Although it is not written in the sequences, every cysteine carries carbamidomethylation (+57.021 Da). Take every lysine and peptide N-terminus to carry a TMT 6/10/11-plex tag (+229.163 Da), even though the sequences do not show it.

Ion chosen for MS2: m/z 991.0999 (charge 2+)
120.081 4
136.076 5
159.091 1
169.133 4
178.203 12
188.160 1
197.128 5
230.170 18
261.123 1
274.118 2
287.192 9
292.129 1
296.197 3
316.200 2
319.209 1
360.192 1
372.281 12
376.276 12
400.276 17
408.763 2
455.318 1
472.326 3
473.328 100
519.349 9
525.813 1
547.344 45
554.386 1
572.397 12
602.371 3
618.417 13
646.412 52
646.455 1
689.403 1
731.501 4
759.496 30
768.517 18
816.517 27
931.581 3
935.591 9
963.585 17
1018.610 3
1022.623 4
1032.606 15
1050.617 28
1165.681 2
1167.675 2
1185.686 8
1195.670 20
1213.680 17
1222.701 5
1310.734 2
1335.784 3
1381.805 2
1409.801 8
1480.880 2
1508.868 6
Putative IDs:
1) GIFVIGFSYPVVPK: 0.99
PTMs: only the fixed ones; Formula: C93[13C]8H155N17[15N]2O21; Theoretical neutral mass: 1980.1854 Da; Matched intensity: 95%; Backbone bonds with an ion: 13 of 13; From protein: 2-amino-3-ketobutyrate coenzyme A ligase, mitochondrial (Gcat, O88986); Location: 367-380; Organism: Mus musculus; Order not shown by the fragments: none
Peak labels: 473.33 y2 | 646.41 b4 | 547.34 b3 | 759.50 b5 | 1050.62 b8 | 816.52 b6 | 1195.67 b9-H2O | 768.52 y5 | 230.17 tag ion | 400.28 b2 | 1213.68 b9 | 963.59 b7 | 1032.61 b8-H2O | 618.42 a4 | 572.40 y3 | 376.28 y1 | 372.28 a2 | 935.59 a7 | 287.19 b1 | 519.35 a3 | 1409.80 b11 | 1185.69 a9 | 1508.87 b12 | 136.08 imm Y | 1222.70 y9 | 197.13 internal-PV | 731.50 a5 | 169.13 internal-PV-CO | 1022.62 a8 | 120.08 imm F | 931.58 y6 | 296.20 internal-PVV | 1018.61 y7 | 1335.78 y10 | 274.12 internal-GFS-H2O | 1480.88 a12 | 1310.73 b10 | 1165.68 y8 | 1381.81 a11 | 292.13 internal-GFS | 554.39 y3-H2O | 261.12 internal-YP | 455.32 y2-H2O | 360.19 internal-YPV

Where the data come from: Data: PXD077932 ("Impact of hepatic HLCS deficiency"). Species of origin: Mus musculus. The sample: run type: fraction series; material: liver; genotype: Hlcs floxed; time: 24 h fasted; tmt mix: eGFP-injected control and iCre-injected Hlcs liver knockout; fraction: 23. The peptides come from proteins digested with trypsin. Which instrument and fragmentation? Orbitrap Fusion Lumos and HCD.